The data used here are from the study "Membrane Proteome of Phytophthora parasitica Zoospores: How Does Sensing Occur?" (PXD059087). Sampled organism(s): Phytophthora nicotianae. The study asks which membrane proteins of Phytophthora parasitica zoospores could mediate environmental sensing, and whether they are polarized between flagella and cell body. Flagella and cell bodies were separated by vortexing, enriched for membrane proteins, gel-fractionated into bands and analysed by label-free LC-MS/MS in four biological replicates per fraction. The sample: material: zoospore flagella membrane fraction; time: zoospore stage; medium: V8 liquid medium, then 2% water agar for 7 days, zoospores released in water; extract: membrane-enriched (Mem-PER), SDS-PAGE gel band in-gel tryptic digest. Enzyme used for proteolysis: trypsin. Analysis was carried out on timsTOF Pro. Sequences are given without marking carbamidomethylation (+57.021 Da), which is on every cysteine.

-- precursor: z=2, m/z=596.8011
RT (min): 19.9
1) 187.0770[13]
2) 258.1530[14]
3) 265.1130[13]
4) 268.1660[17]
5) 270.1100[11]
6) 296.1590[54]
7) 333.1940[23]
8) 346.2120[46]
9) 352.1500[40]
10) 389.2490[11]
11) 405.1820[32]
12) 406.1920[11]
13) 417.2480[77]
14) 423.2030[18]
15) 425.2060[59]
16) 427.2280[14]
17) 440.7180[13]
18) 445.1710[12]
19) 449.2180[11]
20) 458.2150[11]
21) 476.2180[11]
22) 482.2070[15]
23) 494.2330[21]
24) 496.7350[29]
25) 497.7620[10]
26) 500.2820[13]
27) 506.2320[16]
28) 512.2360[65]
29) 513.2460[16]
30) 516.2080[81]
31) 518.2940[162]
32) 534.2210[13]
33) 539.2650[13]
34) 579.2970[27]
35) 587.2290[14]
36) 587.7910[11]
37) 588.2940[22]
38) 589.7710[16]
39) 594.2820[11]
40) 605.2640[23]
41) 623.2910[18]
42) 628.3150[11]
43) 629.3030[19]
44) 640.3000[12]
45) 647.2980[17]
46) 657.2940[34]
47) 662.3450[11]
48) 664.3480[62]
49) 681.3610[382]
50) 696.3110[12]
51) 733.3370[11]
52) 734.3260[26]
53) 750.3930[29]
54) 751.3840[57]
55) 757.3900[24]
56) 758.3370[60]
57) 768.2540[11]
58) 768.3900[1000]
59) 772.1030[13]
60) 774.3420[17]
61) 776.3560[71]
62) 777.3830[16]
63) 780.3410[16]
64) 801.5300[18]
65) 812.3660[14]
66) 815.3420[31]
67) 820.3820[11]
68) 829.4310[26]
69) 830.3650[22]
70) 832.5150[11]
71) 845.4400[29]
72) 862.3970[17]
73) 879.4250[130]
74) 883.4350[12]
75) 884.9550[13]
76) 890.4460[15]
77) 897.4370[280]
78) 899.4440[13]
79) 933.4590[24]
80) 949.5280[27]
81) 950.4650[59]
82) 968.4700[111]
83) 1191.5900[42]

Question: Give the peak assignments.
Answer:
- 268.1660: a3
- 296.1590: b3
- 346.2120: y3
- 352.1500: int SYT
- 417.2480: y4
- 425.2060: b4
- 449.2180: y8(2+)
- 476.2180: y9-NH3(2+)
- 494.2330: b5-H2O
- 500.2820: y5-H2O
- 512.2360: b5
- 518.2940: y5
- 587.7910: precursor-H2O(2+)
- 588.2940: precursor-NH3(2+)
- 657.2940: b6-H2O
- 681.3610: y6
- 750.3930: y7-H2O
- 758.3370: b7-H2O
- 768.3900: y7
- 776.3560: b7
- 830.3650: b8-NH3
- 879.4250: y8-H2O
- 897.4370: y8
- 950.4650: y9-H2O
- 968.4700: y9

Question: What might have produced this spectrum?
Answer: [Gln->pyro-Glu]-QIAESYTAAQK
Confidence: 0.99
Next best: none close

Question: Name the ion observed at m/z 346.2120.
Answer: It is y3 at m/z 346.2120: the last 3 residues (AQK), charge 1+.

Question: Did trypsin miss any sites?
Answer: Zero missed sites.

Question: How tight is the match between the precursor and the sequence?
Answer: The theoretical value, m/z 596.7959, yields a relative error of +8.8 ppm.

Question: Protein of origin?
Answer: Nascent polypeptide-associated complex subunit beta (AM587_10013842, W2N8G0), residues 121 to 131.